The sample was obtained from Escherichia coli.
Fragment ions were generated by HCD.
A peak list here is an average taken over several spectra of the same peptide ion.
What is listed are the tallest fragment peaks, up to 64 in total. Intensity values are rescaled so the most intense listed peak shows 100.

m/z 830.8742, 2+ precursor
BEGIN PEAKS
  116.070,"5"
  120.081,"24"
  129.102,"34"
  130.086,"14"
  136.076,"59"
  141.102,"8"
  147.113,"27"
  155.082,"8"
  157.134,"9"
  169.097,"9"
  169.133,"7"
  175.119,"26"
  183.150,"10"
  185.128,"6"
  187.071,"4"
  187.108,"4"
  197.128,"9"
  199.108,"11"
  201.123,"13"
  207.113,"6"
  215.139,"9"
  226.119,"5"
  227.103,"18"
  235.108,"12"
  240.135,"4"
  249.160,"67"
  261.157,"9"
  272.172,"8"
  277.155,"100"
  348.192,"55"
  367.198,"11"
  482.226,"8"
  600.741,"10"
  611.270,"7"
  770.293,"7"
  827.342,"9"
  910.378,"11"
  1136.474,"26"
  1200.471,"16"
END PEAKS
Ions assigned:
- y1 +K, 147.113
- y3 +GY, 367.198
- y4 +D, 482.226
- y5 +E, 611.270
- y7 +SE, 827.342
- y10 +PEM(+15.99), 1200.471
- y10++, 600.741
- b2 +IY, 277.155
- b3 +A, 348.192
- y1-H2O, 129.102
- y1-NH3, 130.086
- y8-CH4SO, 910.378
- y10-CH4SO, 1136.474
- a2, 249.160
- internal AL-CO, 157.134
- internal AL, 185.128
- internal PE-CO, 199.108
- internal YA-CO, 207.113
- internal PE, 227.103
- internal YA, 235.108
- immonium Y, 136.076
First choice: IYALPEM(+15.99)SEEDGYK
Est. probability: 99%
Modified residues: oxidation on M7
Calculated mass: 1659.7338 Da
Matched intensity: 75%
From protein: Probable ATP-binding protein YbiT (ybiT, P0A9U3)
Residues: 102-115
Organism: Escherichia coli
Residues the ladder does not order: I1-Y2, P5-M7, S8-E9, G12-Y13